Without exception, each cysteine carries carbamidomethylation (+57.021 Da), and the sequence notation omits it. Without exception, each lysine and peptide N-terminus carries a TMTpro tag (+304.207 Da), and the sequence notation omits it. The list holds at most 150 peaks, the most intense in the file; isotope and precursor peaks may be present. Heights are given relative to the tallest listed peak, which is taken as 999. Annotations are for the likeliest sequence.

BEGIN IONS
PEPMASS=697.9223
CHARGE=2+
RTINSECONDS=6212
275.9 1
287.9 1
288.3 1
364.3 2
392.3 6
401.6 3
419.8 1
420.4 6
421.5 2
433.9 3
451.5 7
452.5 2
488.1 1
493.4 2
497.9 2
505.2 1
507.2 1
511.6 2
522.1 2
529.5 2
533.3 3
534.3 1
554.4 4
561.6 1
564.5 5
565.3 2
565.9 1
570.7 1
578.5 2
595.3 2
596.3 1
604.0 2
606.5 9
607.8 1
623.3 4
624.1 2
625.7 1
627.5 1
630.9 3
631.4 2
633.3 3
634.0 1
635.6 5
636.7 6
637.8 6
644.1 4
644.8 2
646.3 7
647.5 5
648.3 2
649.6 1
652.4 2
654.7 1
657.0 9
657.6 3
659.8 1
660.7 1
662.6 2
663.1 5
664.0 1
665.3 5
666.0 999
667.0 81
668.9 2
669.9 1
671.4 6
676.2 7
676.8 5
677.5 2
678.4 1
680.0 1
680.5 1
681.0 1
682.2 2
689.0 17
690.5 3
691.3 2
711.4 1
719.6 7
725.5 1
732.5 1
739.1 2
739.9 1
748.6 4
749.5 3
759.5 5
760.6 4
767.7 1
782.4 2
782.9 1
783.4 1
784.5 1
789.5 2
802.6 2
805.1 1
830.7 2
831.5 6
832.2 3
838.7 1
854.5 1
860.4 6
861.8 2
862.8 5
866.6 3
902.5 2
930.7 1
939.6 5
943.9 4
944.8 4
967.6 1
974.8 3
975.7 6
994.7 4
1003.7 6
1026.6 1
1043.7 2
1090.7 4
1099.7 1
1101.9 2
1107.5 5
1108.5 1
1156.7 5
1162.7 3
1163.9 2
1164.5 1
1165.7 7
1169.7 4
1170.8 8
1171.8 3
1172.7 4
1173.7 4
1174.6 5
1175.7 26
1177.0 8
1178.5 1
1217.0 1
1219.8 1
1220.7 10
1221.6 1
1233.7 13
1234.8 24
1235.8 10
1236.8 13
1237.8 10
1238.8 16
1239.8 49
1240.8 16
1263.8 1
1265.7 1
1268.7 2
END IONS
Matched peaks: none
Likeliest peptide: STLIM[Oxidation]QLLR
ID confidence: 55%
Could also be: none found
Neutral mass: 1393.830 Da

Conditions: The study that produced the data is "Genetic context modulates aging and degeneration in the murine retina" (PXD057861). Sample: Mus musculus. Recorded for this sample: material: retina; mixed conditions: nine mouse strains at 4, 12 and 18 months, both sexes, plus pooled carrier channel. Peptides were generated by digestion with trypsin. Recorded with CID fragmentation (instrument: Orbitrap Eclipse). Expect fragment mass errors of up to 0.5 m/z.